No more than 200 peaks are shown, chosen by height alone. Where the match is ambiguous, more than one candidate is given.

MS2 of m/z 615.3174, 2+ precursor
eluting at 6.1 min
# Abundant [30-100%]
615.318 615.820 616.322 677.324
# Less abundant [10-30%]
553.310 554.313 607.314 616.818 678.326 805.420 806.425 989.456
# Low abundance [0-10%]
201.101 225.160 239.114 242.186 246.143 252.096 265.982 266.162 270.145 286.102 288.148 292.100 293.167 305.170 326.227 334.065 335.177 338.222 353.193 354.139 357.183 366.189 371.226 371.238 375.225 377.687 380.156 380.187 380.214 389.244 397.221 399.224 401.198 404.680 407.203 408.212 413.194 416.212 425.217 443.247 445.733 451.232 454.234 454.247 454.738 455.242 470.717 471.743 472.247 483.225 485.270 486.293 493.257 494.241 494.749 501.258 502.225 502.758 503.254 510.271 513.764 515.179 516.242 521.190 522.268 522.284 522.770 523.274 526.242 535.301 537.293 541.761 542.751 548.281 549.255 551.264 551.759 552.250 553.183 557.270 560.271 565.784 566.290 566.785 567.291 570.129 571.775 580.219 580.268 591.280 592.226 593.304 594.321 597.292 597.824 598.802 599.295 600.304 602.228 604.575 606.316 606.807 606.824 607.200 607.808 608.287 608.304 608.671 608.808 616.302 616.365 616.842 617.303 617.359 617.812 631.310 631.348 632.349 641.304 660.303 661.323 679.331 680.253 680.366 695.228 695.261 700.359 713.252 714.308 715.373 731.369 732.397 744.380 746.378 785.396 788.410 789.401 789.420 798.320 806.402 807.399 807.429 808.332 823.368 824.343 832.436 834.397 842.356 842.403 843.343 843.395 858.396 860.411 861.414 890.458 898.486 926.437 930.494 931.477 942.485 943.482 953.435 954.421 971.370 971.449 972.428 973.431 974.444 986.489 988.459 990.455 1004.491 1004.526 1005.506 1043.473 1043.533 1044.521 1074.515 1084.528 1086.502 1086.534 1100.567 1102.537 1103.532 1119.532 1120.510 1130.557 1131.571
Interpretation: VSTHKPEFER
Confidence: 99%
Could also be: none in contention
PTMs: none; Mass error: +0.2 ppm; Explained intensity: 53%; Cleavages seen: 7 of 9; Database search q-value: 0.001
Peak assignments:
y3	451.232
y4	580.268
y5	677.324
y6	805.420
y7	942.485
y7(2+)	471.743
y8	1043.533
y8(2+)	522.268
y9	1130.557
y9(2+)	565.784
b4	425.217
b5	553.310
y5-NH3	660.303
y9-NH3(2+)	557.270
b3-H2O	270.145
b4-H2O	407.203
b5-H2O	535.301
a4	397.221
parent-H2O(2+)	606.316
parent-NH3(2+)	606.807
parent(2+)	615.318
y7(2+) M+1	472.247
y8(2+) M+1	522.770
y9(2+) M+1	566.290
parent(2+) M+1	615.820
parent(2+) M+2	616.322
parent(2+) M+3	616.818
y5 M+1	678.326
y5 M+2	679.331
y6 M+1	806.425
y6 M+2	807.429

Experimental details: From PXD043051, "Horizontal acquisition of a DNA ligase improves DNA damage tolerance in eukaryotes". Sample source (organism): Adineta vaga. Conditions of this sample: material: whole animal soluble protein extract. Digest: trypsin. Data were collected on timsTOF Pro.